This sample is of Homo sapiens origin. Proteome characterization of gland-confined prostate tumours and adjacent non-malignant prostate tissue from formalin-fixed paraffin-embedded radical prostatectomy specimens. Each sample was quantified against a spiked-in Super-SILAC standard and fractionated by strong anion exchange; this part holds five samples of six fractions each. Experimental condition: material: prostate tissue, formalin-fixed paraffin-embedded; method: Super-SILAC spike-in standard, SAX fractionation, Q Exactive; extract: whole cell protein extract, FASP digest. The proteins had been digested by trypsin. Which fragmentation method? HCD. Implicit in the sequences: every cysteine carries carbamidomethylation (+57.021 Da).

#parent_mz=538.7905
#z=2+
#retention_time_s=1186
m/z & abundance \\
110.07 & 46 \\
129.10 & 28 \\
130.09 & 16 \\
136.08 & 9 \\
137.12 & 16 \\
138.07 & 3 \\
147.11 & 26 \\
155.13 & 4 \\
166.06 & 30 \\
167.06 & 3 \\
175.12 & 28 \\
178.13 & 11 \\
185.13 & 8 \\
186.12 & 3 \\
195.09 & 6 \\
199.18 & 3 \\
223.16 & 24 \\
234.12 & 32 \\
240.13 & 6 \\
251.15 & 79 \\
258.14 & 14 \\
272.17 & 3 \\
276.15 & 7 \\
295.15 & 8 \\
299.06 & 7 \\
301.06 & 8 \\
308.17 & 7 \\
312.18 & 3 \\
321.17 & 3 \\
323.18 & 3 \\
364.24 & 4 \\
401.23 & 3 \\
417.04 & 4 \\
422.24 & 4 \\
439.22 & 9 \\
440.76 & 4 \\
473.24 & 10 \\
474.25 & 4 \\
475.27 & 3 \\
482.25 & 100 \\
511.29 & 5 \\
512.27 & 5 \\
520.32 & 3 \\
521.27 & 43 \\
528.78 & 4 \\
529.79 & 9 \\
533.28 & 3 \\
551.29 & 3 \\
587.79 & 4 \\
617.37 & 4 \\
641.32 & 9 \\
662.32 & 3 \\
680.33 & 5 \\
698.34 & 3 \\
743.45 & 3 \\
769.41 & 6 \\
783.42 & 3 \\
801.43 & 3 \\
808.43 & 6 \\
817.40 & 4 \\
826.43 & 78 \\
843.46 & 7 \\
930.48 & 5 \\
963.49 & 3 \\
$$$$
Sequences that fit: {"LHGKTTYEK": "near certain, 99%"}
Calculated monoisotopic mass: 1075.5662 Da | Share of listed intensity explained: 63% | Cleavages seen: 7 of 8 | Precursor neutral mass: 1075.566 Da | Residues the ladder does not order: none
Fragment matches: 110.07 (immonium H), 129.10 (y1-H2O), 130.09 (y1-NH3), 136.08 (immonium Y), 147.11 (y1), 186.12 (internal-GK), 195.09 (internal-HG), 223.16 (a2), 251.15 (b2), 258.14 (y2-H2O), 276.15 (y2), 308.17 (b3), 323.18 (internal-HGK), 439.22 (y3), 473.24 (y8-H2O^2), 482.25 (y8^2), 529.79 (p-H2O^2), 641.32 (y5), 769.41 (y6), 783.42 (b7-H2O), 801.43 (b7), 808.43 (y7-H2O), 826.43 (y7), 930.48 (b8), 963.49 (y8)